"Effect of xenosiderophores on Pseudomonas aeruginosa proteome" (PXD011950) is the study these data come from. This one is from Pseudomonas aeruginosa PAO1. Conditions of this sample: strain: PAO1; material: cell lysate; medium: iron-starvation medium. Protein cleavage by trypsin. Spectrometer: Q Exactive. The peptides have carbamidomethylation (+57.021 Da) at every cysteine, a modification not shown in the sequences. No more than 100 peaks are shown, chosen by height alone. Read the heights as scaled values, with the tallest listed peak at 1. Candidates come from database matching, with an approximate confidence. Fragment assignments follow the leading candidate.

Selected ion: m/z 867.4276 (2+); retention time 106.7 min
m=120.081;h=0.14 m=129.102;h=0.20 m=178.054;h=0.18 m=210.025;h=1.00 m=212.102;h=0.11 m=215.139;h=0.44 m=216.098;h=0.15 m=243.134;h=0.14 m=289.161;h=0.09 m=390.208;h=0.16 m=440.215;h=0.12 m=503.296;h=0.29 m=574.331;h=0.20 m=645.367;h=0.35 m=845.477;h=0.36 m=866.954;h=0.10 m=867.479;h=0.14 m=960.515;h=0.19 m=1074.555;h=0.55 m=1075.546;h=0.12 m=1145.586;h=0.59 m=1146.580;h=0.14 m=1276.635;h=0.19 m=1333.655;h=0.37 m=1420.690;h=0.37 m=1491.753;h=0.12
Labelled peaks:
ion	m/z
a2	215.139
int(ASG)	216.098
b2	243.134
y3	289.161
y4	390.208
b5-H2O	440.215
y5	503.296
y6	574.331
y7	645.367
y9	845.477
y10	960.515
y11	1074.555
y12	1145.586
y12 isotope	1146.580
y13	1276.635
y14	1333.655
y15	1420.690
Peptide call: EIASGMANDSLAALTGGR
Confidence in the match: 0.99
Mods: none
Molecular formula: C70H120N22O27S
Theoretical neutral mass: 1732.8414 Da
Intensity explained: 69%
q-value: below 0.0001
Source protein: Probable two-component response regulator (PA5364, Q9HTJ6)
Precursor neutral mass: 1732.841 Da
Order not fixed by the main ion series: E1-I2, S10-L11, G16-R18